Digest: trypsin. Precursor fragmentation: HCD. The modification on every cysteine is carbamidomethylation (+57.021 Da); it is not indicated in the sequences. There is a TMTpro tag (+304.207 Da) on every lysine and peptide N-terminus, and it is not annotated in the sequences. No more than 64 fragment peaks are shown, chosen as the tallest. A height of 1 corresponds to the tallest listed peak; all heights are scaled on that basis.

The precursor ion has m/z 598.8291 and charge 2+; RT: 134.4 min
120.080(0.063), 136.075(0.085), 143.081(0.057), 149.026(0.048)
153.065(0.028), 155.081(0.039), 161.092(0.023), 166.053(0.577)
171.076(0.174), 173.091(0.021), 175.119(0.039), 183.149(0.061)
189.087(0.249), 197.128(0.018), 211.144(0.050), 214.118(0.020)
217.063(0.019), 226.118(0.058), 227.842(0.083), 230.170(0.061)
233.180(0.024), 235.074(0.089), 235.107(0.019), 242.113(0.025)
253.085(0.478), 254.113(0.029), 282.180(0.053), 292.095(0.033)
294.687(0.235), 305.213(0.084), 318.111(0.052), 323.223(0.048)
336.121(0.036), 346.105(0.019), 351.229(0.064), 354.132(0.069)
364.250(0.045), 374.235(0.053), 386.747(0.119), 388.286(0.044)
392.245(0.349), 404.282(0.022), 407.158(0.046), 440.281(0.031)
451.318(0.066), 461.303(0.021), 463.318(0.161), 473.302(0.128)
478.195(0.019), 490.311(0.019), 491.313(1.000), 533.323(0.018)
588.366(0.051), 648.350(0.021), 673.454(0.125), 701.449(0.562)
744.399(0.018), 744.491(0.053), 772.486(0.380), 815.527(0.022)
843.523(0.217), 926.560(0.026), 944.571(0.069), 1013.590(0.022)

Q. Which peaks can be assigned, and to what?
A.
b2: 491.31
y1: 166.05
b4: 701.45
y2: 253.09
b5: 772.49
b1: 392.25
y2-CH4SO: 189.09
b6: 843.52
a2: 463.32
b2-H2O: 473.30
a4: 673.45
y2-H2O: 235.07
cleaved tag: 305.21
b7: 944.57
y3: 354.13
internal PL-CO: 183.15
internal AA: 143.08
a5: 744.49
internal PLA: 282.18
b3: 588.37
internal PL: 211.14
y4-H2O: 407.16
a1: 364.25
internal AT-H2O: 155.08
y3-H2O: 336.12
b7-H2O: 926.56
b8-H2O: 1013.59
a6: 815.53
internal AT: 173.09
y5-H2O: 478.20
internal VP: 197.13

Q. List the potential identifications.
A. SVPLAATSM[Oxidation], probability 99%

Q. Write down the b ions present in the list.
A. b1, b2, b3, b4, b5, b6 and b7.

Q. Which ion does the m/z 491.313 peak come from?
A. m/z 491.313 is b2: the first 2 residues (SV), charge 1+.

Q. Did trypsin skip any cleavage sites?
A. No site was missed.